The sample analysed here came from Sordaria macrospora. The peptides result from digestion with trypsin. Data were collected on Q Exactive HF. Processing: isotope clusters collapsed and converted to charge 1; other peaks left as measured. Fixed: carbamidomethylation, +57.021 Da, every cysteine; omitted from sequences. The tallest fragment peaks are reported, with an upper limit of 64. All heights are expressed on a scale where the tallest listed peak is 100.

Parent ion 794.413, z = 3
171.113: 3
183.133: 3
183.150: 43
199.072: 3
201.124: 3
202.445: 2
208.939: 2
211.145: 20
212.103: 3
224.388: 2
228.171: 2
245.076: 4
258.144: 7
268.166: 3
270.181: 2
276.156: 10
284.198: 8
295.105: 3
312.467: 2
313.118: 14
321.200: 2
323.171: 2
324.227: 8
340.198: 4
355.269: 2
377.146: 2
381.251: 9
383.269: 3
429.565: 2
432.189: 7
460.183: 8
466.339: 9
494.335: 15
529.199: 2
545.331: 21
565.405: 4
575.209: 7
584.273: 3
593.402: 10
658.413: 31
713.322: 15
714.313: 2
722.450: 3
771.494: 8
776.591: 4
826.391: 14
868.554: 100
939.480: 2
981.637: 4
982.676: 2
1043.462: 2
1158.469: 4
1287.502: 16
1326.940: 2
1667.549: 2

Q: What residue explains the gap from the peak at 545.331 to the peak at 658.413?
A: The difference is 113.082, which corresponds to leucine or isoleucine (L/I), residue mass 113.084.

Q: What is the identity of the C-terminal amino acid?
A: Lysine, K.

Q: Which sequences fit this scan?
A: [-17.0265]-QSNFDPNKEDELLPILGLVEK (prob. 99%)

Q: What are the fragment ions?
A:
276.156	y2+
545.331	y5+
658.413	y6+
771.494	y7+
868.554	y8+
981.637	y9+
199.072	b2+
313.118	b3+
460.183	b4+
575.209	b5+
1158.469	b10+
1287.502	b11+
258.144	y2-H2O+
321.200	y6-NH3++
295.105	b3-H2O+
432.189	a4+
171.113	int(LG)
183.150	int(LP-CO)
211.145	int(LP)
212.103	int(PN)
245.076	int(ED)
270.181	int(GLV)
284.198	int(ILG)
324.227	int(LLP)
340.198	int(PNK)
377.146	int(NFD)
381.251	int(PILG)
383.269	int(LGLV)
494.335	int(PILGL)
593.402	int(PILGLV)